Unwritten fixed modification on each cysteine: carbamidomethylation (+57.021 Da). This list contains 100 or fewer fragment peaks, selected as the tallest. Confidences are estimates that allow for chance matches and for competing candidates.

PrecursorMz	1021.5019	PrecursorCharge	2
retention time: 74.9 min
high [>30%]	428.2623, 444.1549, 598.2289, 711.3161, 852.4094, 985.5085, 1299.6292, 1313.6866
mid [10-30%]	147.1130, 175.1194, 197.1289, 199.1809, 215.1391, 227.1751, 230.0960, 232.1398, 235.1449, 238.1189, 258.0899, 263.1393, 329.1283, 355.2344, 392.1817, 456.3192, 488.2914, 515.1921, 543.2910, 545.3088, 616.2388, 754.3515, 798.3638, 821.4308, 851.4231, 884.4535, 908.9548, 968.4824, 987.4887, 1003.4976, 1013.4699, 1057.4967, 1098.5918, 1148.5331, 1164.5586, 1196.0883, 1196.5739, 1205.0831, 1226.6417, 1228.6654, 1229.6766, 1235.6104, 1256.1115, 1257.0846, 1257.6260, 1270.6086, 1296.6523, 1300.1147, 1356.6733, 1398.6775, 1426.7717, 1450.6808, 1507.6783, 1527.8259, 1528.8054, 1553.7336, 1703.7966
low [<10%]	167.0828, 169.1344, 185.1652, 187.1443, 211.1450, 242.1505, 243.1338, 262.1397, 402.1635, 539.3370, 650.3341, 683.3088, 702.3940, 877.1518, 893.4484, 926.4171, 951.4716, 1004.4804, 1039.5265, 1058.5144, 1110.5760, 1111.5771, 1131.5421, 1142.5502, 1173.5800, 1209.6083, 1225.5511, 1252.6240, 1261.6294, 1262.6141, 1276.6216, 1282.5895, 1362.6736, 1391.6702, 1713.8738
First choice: [Delta:H(2)C(2)]-ACADATLSQITNNIDPVGR
Chance of being right: 0.90
Runners-up: none found
Mods: an acetaldehyde adduct on the N-terminus
Calculated monoisotopic mass: 2040.9899 Da
Matched intensity: 46%
Bond coverage: 14 of 18
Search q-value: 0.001
Labelled peaks: 169.1344 -> internal PV-CO, 175.1194 -> y1, 187.1443 -> internal TL-CO, 197.1289 -> internal PV, 215.1391 -> internal TL, 230.0960 -> a2, 232.1398 -> y2, 242.1505 -> internal QI, 258.0899 -> b2, 329.1283 -> b3, 428.2623 -> y4, 444.1549 -> b4, 515.1921 -> b5, 543.2910 -> y5, 598.2289 -> b6-H2O, 616.2388 -> b6, 711.3161 -> b7-H2O, 884.4535 -> y8, 926.4171 -> b9-H2O, 968.4824 -> y9-NH3, 985.5085 -> y9, 1057.4967 -> b10, 1098.5918 -> y10, 1209.6083 -> y11-NH3, 1226.6417 -> y11, 1296.6523 -> y12-NH3, 1313.6866 -> y12, 1426.7717 -> y13, 1527.8259 -> y14, 1713.8738 -> y16

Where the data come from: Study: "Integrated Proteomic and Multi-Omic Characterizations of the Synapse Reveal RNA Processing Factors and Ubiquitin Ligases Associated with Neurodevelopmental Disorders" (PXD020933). Species in the dataset: Homo sapiens and Mus musculus. Experimental condition: strain: hiPSC-derived induced neurons; material: induced neurons; time: 3 weeks; extract: postsynaptic density fraction. The peptides result from digestion with trypsin. Instrument: Q Exactive; fragmentation: HCD.